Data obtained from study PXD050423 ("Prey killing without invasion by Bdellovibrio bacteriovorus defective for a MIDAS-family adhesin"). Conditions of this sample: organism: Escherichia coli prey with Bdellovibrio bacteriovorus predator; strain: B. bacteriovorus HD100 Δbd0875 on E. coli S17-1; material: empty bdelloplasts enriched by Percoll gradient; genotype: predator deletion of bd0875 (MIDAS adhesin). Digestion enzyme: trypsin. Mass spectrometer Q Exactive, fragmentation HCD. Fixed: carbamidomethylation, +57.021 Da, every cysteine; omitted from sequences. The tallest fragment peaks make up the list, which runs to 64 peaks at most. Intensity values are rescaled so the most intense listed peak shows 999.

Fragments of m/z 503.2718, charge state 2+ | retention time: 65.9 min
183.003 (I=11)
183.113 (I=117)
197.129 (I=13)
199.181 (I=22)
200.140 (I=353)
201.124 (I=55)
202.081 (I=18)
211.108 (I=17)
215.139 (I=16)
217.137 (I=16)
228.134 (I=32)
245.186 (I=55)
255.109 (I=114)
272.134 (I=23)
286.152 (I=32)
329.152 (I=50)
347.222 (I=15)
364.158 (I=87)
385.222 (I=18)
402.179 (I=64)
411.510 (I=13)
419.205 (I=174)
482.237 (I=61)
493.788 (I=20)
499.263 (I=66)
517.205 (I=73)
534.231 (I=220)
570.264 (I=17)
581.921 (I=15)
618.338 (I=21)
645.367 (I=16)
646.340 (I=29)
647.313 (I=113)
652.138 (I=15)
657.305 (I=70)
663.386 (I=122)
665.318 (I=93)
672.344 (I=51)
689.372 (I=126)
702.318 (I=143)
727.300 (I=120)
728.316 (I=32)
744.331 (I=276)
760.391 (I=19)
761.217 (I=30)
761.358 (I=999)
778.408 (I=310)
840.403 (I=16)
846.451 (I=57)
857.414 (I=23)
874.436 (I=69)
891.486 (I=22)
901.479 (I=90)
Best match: NLDRFDLL (confidence 99%)
PTMs: none
Theoretical neutral mass: 1004.5291 Da
Mass error: -0.0 ppm
Observed mass: 1004.529 Da
Annotation: 245.186 is y(2)+, 663.386 is y(5)+, 778.408 is y(6)+, 891.486 is y(7)+, 228.134 is b(2)+, 499.263 is b(4)+, 646.340 is b(5)+, 761.358 is b(6)+, 874.436 is b(7)+, 645.367 is y(5)-H2O+, 760.391 is y(6)-H2O+, 211.108 is b(2)-NH3+, 482.237 is b(4)-NH3+, 744.331 is b(6)-NH3+, 857.414 is b(7)-NH3+, 200.140 is a(2)+, 618.338 is a(5)+, 846.451 is a(7)+, 272.134 is internal DR, 385.222 is internal LDR, 419.205 is internal DRF, 534.231 is internal DRFD